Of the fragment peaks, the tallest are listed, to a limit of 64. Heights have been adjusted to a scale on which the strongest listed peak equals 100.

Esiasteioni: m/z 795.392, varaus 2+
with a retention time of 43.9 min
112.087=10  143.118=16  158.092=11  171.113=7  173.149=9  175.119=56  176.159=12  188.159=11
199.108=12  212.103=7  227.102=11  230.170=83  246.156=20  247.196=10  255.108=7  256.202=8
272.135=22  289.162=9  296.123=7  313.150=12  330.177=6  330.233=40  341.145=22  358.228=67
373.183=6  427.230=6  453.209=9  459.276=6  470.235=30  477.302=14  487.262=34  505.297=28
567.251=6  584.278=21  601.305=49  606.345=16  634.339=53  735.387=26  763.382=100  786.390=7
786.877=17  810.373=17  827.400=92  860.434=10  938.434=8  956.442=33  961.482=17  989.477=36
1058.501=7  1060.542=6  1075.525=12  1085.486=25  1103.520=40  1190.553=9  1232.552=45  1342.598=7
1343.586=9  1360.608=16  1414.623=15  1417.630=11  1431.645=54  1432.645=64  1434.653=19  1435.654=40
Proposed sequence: [+229.1629]-QFEEPENPTNR 0.99
Elemental formula: C65[13C]4H105N18[15N]O24 | Matched intensity: 74% | Backbone bonds with an ion: 9 of 10 | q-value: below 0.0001 | Stretches of unproven order: P8-T9
Matched peaks:
mz,ion
175.119,y1
289.162,y2
487.262,y4
601.305,y5
827.400,y7
956.442,y8
1085.486,y9
1232.552,y10
358.228,b1
505.297,b2
634.339,b3
763.382,b4
860.434,b5
989.477,b6
1103.520,b7
158.092,y1-NH3
272.135,y2-NH3
373.183,y3-NH3
470.235,y4-NH3
584.278,y5-NH3
810.373,y7-NH3
938.434,y8-H2O
330.233,a1
477.302,a2
606.345,a3
735.387,a4
961.482,a6
1075.525,a7
786.390,precursor-H2O++
786.877,precursor-NH3++
171.113,internal PT-CO
199.108,internal PT
212.103,internal NP
227.102,internal EP
313.150,internal NPT
341.145,internal PEN
112.087,immonium R-NH3
230.170,cleaved tag

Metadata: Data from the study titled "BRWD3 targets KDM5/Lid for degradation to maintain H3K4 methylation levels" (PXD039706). Species: Drosophila melanogaster. The sample: material: embryos; time: 18-24 h after egg laying; extract: anti-HA immunoprecipitation; mixed conditions: BRWD3-HA IP and Oregon-R control IP, 3 replicates each. Protein cleavage by trypsin. Setup: Orbitrap Fusion, HCD.